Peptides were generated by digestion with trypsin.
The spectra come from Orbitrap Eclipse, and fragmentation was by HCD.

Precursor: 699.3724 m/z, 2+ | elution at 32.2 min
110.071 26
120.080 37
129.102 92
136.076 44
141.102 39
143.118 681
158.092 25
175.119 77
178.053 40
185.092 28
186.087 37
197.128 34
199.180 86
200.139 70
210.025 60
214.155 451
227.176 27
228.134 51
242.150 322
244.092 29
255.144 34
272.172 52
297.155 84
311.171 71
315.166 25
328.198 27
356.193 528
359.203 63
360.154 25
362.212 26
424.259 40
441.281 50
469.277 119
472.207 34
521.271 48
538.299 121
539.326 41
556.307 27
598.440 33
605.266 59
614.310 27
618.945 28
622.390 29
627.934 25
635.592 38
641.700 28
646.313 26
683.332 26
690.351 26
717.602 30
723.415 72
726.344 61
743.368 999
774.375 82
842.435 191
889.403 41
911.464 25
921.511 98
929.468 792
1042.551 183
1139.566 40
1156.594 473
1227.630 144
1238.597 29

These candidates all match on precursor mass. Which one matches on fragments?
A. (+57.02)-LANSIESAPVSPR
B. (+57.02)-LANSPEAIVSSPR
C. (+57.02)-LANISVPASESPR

C = (+57.02)-LANISVPASESPR.

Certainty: 0.85
Fragment matches: a1 = 143.118 | y1-NH3 = 158.092 | y1 = 175.119 | SP internal = 185.092 | AN internal = 186.087 | VP internal = 197.128 | NI-CO internal = 200.139 | a2 = 214.155 | NI internal = 228.134 | b2 = 242.150 | y2-NH3 = 255.144 | y2 = 272.172 | NIS-H2O internal = 297.155 | NIS internal = 315.166 | a3 = 328.198 | b3 = 356.193 | y3 = 359.203 | a4 = 441.281 | b4 = 469.277 | PASES internal = 472.207 | b5-H2O = 538.299 | b5 = 556.307 | y6 = 646.313 | y7-NH3 = 726.344 | y7 = 743.368 | y8 = 842.435 | y9-H2O = 911.464 | y9 = 929.468 | y10 = 1042.551 | y11-NH3 = 1139.566 | y11 = 1156.594 | y12 = 1227.630